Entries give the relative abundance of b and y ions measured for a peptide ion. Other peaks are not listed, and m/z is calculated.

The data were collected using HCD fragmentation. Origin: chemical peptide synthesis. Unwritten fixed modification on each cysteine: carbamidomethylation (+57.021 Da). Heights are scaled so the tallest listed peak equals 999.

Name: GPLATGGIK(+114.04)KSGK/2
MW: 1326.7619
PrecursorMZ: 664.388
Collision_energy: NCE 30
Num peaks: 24
147.113 60 y1+
155.081 490 b2+
204.134 60 y2+
268.166 470 b3+
291.166 180 y3+
339.203 230 b4+
419.261 260 y4+
440.250 160 b5+
495.291 170 y9++
530.809 400 y10++
587.351 60 y11++
635.878 250 y12++
661.399 220 y5+
667.377 40 b8+
774.483 80 y6+
831.505 210 y7+
888.526 809 y8+
909.515 110 b9+
989.574 999 y9+
1037.610 80 b10+
1060.611 629 y10+
1124.642 50 b11+
1173.695 250 y11+
1181.664 50 b12+

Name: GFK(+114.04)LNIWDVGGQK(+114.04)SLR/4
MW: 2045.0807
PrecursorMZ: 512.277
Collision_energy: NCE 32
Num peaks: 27
175.119 150 y1+
205.097 60 b2+
288.203 80 y2+
309.190 30 y4++
337.685 30 b5++
373.219 110 y5++
375.235 330 y3+
394.227 10 b6++
401.730 160 y6++
420.555 20 y10+++
430.241 430 y7++
447.235 280 b3+
479.775 290 y8++
537.289 240 y9++
560.319 160 b4+
617.373 290 y4+
622.825 40 b10++
630.328 290 y10++
674.362 340 b5+
686.870 30 y11++
745.432 120 y5+
787.446 260 b6+
802.453 250 y6+
859.474 999 y7+
958.543 220 y8+
1073.570 210 y9+
1259.649 20 y10+

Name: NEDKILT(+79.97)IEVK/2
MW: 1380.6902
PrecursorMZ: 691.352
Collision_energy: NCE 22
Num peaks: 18
147.113 529 y1+
244.093 330 b2+
246.181 819 y2+
375.224 480 y3+
487.215 180 b4+
488.308 999 y4+
569.810 729 y9++
600.299 360 b5+
634.331 460 y10++
669.322 739 y5+
713.383 609 b6+
782.406 430 y6+
895.490 410 y7+
1007.481 220 b8+
1023.585 280 y8+
1136.523 440 b9+
1138.612 280 y9+
1235.592 410 b10+

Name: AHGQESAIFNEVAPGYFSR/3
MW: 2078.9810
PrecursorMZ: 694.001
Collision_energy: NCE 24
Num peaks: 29
209.103 30 b2+
262.117 80 b5++
341.151 20 b7++
363.682 420 y6++
397.693 20 b8++
399.201 120 y7++
409.219 30 y3+
471.227 40 b9++
523.226 20 b5+
528.249 80 b10++
572.283 20 y4+
592.770 599 b11++
610.258 20 b6+
629.304 70 y5+
642.304 90 b12++
677.823 30 b13++
681.295 150 b7+
726.357 999 y6+
794.379 420 b8+
797.394 669 y7+
896.462 260 y8+
941.448 180 b9+
1025.505 70 y9+
1055.490 40 b10+
1139.548 70 y10+
1184.533 150 b11+
1283.601 40 b12+
1286.616 20 y11+
1354.639 70 b13+

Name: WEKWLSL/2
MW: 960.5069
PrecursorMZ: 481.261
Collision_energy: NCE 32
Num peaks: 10
132.102 779 y1+
219.134 999 y2+
316.129 180 b2+
444.224 320 b3+
518.297 60 y4+
630.303 210 b4+
646.392 260 y5+
743.388 170 b5+
775.435 230 y6+
830.420 50 b6+

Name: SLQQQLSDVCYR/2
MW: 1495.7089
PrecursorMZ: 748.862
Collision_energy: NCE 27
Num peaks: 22
175.119 80 y1+
201.123 210 b2+
329.182 230 b3+
338.182 120 y2+
457.241 150 b4+
498.213 340 y3+
520.745 20 y8++
584.774 50 y9++
585.299 180 b5+
597.281 240 y4+
648.804 150 y10++
698.383 120 b6+
705.346 20 y11++
712.308 290 y5+
785.415 20 b7+
799.340 999 y6+
900.442 20 b8+
912.424 749 y7+
999.511 20 b9+
1040.483 509 y8+
1168.542 490 y9+
1296.600 80 y10+